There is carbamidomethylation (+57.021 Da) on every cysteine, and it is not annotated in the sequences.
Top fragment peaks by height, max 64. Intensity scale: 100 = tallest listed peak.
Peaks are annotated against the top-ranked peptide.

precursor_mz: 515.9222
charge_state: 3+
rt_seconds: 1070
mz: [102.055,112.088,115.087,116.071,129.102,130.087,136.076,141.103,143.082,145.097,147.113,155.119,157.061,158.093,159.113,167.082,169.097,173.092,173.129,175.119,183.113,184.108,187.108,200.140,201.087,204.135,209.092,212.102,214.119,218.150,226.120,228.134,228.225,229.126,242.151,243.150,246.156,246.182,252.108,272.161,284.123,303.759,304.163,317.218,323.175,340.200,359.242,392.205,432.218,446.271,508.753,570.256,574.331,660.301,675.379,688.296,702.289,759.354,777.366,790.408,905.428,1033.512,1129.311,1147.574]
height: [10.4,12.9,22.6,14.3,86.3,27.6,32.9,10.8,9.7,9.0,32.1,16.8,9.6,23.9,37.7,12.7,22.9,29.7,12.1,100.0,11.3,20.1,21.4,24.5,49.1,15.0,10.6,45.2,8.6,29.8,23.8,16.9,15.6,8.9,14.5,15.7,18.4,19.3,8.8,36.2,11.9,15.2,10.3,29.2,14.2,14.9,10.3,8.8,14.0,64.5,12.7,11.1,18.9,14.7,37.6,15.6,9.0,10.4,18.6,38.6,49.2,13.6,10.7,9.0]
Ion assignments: 175.12 is y1, 246.16 is y2, 359.24 is y3, 446.27 is y4, 574.33 is y5, 675.38 is y6, 790.41 is y7, 905.43 is y8, 1147.57 is y10, 187.11 is b2, 158.09 is y1-NH3, 229.13 is y2-NH3, 508.75 is y9-NH3 2+, 169.10 is b2-H2O, 284.12 is b3-H2O, 159.11 is a2, 272.16 is int(SLA), 340.20 is int(PNK), 570.26 is int(PNKDD), 112.09 is immonium R-NH3
Candidate sequences:
- VSDPNKDDTQSLAR, 99%
Calculated mass: 1544.7431 Da; Precursor mass error: +1.1 ppm; Share of listed intensity explained: 40%; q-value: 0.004; Taxon: Drosophila melanogaster; Observed mass: 1544.745 Da

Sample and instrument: Species sampled: Drosophila melanogaster. The peptides result from digestion with trypsin. MS2 spectra: HCD, acquired on Q Exactive.